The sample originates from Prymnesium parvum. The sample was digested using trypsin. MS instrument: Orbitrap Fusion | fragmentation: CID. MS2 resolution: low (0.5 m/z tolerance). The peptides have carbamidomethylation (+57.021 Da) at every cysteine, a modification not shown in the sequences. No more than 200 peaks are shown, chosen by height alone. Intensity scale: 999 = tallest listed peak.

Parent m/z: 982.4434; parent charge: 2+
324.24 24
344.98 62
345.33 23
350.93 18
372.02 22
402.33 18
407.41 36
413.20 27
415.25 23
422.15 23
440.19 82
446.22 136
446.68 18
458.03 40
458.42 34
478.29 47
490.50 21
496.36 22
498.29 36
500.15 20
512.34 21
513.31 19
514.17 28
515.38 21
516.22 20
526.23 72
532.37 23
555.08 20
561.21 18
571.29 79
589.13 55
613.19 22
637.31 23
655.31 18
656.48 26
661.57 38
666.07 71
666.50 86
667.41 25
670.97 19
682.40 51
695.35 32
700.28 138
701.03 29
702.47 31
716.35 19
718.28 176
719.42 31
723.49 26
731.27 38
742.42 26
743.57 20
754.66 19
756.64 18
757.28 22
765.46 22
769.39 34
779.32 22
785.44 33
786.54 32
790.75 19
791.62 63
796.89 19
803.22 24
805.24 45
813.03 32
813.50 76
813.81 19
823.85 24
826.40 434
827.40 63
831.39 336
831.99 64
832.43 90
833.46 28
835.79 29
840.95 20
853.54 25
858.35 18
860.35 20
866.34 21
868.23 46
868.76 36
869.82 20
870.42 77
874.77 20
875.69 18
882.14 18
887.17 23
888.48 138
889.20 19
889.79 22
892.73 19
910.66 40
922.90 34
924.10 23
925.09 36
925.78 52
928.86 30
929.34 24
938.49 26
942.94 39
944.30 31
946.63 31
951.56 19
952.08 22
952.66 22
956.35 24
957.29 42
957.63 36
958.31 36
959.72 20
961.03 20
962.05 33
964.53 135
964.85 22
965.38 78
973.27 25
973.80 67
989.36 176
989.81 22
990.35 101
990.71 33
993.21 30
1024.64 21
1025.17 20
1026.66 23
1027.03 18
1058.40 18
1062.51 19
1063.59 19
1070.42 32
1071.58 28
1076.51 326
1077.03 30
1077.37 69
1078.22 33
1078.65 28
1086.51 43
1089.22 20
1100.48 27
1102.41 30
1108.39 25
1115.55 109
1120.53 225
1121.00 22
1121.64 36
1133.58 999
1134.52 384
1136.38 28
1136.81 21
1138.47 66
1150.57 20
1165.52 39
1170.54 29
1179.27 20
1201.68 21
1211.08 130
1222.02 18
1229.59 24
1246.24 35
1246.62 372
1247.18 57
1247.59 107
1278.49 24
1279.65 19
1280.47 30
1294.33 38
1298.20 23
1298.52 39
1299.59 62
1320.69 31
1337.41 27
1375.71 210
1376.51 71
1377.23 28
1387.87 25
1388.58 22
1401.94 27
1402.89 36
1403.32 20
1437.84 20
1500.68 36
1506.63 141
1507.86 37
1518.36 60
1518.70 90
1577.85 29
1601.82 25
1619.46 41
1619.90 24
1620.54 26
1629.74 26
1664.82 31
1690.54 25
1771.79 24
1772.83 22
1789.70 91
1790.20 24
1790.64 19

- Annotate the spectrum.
  345.33 [y3], 446.22 [y4], 666.50 [y6], 826.40 [y7], 989.36 [y8], 1076.51 [y9], 1133.58 [y10], 1246.62 [y11], 1375.71 [y12], 1506.63 [y13], 1664.82 [y15], 718.28 [b7], 831.39 [b8], 888.48 [b9], 1138.47 [b11], 1298.52 [b12], 1518.70 [b14], 1789.70 [b17], 1115.55 [y10-H2O], 440.19 [b5-H2O], 571.29 [b6-H2O], 700.28 [b7-H2O], 870.42 [b9-H2O], 1120.53 [b11-H2O], 1500.68 [b14-H2O], 1771.79 [b17-H2O], 667.41 [y6 M+1], 719.42 [b7 M+1], 827.40 [y7 M+1], 1134.52 [y10 M+1], 1376.51 [y12 M+1], 1772.83 [b17-H2O M+1]

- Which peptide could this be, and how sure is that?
  EVASAMEIGSYCGYTAVR (confidence 99%)

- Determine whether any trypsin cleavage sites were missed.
  No, none.

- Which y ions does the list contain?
  y3, y4, y6, y7, y8, y9, y10, y11, y12, y13 and y15.